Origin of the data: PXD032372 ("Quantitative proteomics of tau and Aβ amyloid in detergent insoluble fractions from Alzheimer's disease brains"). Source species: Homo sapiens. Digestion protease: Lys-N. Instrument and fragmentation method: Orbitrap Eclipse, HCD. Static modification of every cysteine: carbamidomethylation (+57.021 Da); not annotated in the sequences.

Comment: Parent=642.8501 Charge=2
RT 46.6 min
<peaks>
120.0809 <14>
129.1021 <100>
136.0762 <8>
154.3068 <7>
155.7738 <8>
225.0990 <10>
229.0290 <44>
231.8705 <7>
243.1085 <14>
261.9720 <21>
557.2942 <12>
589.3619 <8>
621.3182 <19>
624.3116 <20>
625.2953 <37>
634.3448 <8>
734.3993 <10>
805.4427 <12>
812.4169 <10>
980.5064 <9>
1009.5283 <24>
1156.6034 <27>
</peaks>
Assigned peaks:
m/z 621.3182: y6
m/z 734.3993: y7 +I
m/z 805.4427: y8 +A
m/z 1009.5283: y10 +GF
m/z 1156.6034: y11 +F
m/z 129.1021: y1-H2O
m/z 634.3448: prec-NH3²⁺
m/z 120.0809: immonium F
ID: KFGFAIGSQTTK
Estimated confidence: 90%
Chemical formula: C59H93N15O17
Calculated mass: 1283.6874 Da
Mass error: -1.4 ppm
Explained intensity: 50%
Protein: PEST proteolytic signal-containing nuclear protein (PCNP, Q8WW12)
Location: 70-81
Organism: Homo sapiens
Neutral mass: 1283.686 Da